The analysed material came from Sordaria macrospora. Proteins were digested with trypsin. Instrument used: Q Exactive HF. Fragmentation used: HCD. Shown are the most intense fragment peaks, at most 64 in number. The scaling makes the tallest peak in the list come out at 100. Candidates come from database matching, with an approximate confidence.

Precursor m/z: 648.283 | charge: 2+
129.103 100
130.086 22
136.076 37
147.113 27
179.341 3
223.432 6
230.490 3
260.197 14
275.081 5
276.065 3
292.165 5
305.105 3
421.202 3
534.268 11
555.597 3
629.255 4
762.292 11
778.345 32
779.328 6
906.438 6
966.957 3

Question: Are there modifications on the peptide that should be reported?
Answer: Modified: yes (cyclisation to pyroglutamate on the N-terminus and carbamidomethylation on C7).

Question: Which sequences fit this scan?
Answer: [-17.0265]-QDYKEDC[+57.0215]NLK (prob. 99%)

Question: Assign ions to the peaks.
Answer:
y1-H2O: 129.103
y1-NH3: 130.086
Y immonium: 136.076
y1: 147.113
y2: 260.197
int C[+57.0215]N: 275.081
int DC[+57.0215]: 276.065
int YK: 292.165
y4: 534.268
b5-H2O: 629.255
b6: 762.292
y6: 778.345
y7: 906.438